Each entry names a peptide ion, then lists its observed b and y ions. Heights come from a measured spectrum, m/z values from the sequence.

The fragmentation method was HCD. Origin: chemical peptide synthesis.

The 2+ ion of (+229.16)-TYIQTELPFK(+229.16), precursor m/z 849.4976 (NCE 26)
331.218	22.00 b1
376.276	21.00 y1
494.281	29.00 b2
523.344	3.00 y2
607.365	33.01 b3
620.397	100.00 y3
733.481	30.00 y4
735.424	26.00 b4
836.472	13.00 b5
862.524	15.00 y5
963.571	24.00 y6
965.514	42.99 b6
1078.598	56.01 b7
1091.630	24.00 y7
1204.714	12.00 y8
1322.719	7.00 b9
1367.777	11.00 y9

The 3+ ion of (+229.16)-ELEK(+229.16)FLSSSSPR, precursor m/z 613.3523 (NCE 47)
175.119	56.40 y1
272.172	42.55 y2
359.213	100.00 b1
446.236	10.64 y4
472.297	31.91 b2
479.802	42.55 b4 2+
533.268	13.83 y5
553.337	34.03 b5 2+
601.339	39.36 b3
609.879	18.09 b6 2+
619.359	14.89 y9 2+
620.300	24.46 y6
653.395	10.64 b7 2+
696.911	8.51 b8 2+
733.384	15.95 y7
740.422	31.91 y11 2+
880.452	13.83 y8

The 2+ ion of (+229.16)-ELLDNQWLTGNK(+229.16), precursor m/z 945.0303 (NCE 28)
359.213	33.33 b1
472.297	33.33 b2
547.340	33.33 y3
585.381	33.33 b3
648.388	66.65 y4
700.408	100.00 b4
761.472	33.33 y5
942.509	33.33 b6
1189.653	33.33 y8

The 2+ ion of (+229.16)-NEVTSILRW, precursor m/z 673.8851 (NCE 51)
205.097	2.00 y1
344.213	32.01 b1
361.198	5.00 y2
473.256	100.00 b2
572.324	43.99 b3
673.372	35.01 b4
760.404	26.00 b5
874.515	3.00 y7
1003.557	8.00 y8

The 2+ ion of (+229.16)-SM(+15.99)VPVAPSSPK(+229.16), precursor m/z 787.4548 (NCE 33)
317.202	26.00 b1
372.726	3.00 y5 2+
376.276	11.00 y1
408.245	2.00 y6 2+
464.238	48.00 b2
473.328	100.00 y2
506.305	7.00 y8 2+
555.840	1.00 y9 2+
560.361	18.99 y3
563.306	66.02 b3
647.393	5.00 y4
660.359	2.00 b4
744.445	91.02 y5
759.427	15.00 b5
815.482	27.00 y6
830.464	22.00 b6
914.551	3.00 y7
1011.604	52.98 y8
1014.549	2.00 b8
1101.581	4.00 b9
1110.672	4.00 y9

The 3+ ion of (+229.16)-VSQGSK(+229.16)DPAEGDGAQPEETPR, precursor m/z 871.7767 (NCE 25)
580.837	100.00 b7 2+
729.404	7.69 b10 2+
815.428	38.45 b12 2+
943.486	7.69 b15 2+
984.474	15.38 y9
1453.655	23.07 y14

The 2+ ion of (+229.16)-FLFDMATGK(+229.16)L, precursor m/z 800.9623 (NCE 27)
377.239	45.00 b1
489.360	6.00 y2
490.323	49.00 b2
546.381	21.00 y3
637.391	24.00 b3
647.429	25.00 y4
718.466	21.00 y5
735.415	77.98 b9 2+
752.418	100.00 b4
849.507	91.02 y6
883.459	13.00 b5
954.496	14.00 b6
964.534	22.00 y7
1055.543	8.00 b7
1111.602	26.00 y8
1224.686	21.00 y9

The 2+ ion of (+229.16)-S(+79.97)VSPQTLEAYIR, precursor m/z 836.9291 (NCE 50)
175.119	100.00 y1
288.203	16.00 y2
397.169	15.00 b1
451.266	8.00 y3
522.303	32.01 y4
583.269	6.00 b3
651.346	5.00 y5
764.430	4.00 y6
808.380	2.00 b5
865.478	3.00 y7
993.536	2.00 y8
1090.589	4.00 y9

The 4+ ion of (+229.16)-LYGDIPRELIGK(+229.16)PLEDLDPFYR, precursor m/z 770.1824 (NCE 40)
175.119	14.00 y1
338.182	3.00 y2
343.254	9.00 b1
506.318	3.00 b2
522.806	2.00 b7 2+
563.339	2.00 b3
582.303	100.00 y4
605.370	5.00 b12 3+
675.415	1.00 b14 3+
678.366	38.99 b4
718.429	3.00 b15 3+
756.772	13.00 b16 3+
791.450	9.00 b5
794.466	1.00 b17 3+
800.788	7.00 y18 3+
810.414	4.00 y6
832.809	22.00 b18 3+
839.954	2.00 y12 2+
896.496	1.00 y13 2+
912.492	1.00 y21 3+
925.441	2.00 y7
953.038	1.00 y14 2+
1017.559	2.00 y15 2+
1054.484	1.00 y8
1077.140	2.00 b15 2+
1134.654	3.00 b16 2+
1167.568	1.00 y9
1264.621	4.00 y10

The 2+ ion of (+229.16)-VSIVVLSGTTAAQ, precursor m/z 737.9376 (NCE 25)
147.076	91.41 y1
218.114	100.00 y2
289.151	20.00 y3
329.239	5.71 b1
390.198	20.00 y4
491.246	2.86 y5
529.355	20.00 b3
548.267	5.71 y6
628.423	37.13 b4
635.299	8.57 y7
727.492	79.98 b5
748.384	5.71 y8
840.576	88.57 b6
927.608	34.28 b7
984.629	11.43 b8
1085.677	28.56 b9
1186.724	14.28 b10
1257.762	20.00 b11
1328.799	34.28 b12

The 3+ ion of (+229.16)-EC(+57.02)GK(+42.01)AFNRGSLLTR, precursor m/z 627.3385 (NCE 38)
175.119	100.00 y1
276.167	12.00 y2
359.213	21.00 b1
373.689	18.99 b4 2+
389.251	10.00 y3
401.748	5.00 y7 2+
409.207	6.00 b5 2+
458.770	3.00 y8 2+
502.335	7.00 y4
519.243	7.00 b2
532.304	3.00 y9 2+
567.823	5.00 y10 2+
576.265	10.00 b3
589.367	9.00 y5
617.814	11.00 b8 2+
646.388	43.99 y6
652.875	2.00 y11 2+
681.386	9.00 y12 2+
689.840	34.01 b10 2+
746.370	81.01 b4
761.401	28.00 y13 2+
802.924	28.00 b12 2+
817.408	35.01 b5
853.448	17.00 b13 2+
964.476	5.00 b6
1078.519	3.00 b7
1521.795	1.00 y13

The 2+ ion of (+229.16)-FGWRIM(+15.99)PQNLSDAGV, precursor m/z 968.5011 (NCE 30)
175.108	3.85 y2
246.145	3.85 y3
361.172	1.28 y4
377.239	11.54 b1
434.260	3.85 b2
448.204	2.56 y5
561.288	2.56 y6
620.339	3.85 b3
631.339	3.85 b8 2+
675.331	1.28 y7
688.361	12.82 b9 2+
744.903	16.66 b10 2+
776.440	6.41 b4
788.419	11.54 b11 2+
845.932	100.00 b12 2+
881.451	29.49 b13 2+
889.525	3.85 b5
900.442	11.54 y9
909.962	23.07 b14 2+
1036.560	12.82 b6
1261.671	2.56 b8
1375.714	2.56 b9
1559.763	2.56 y14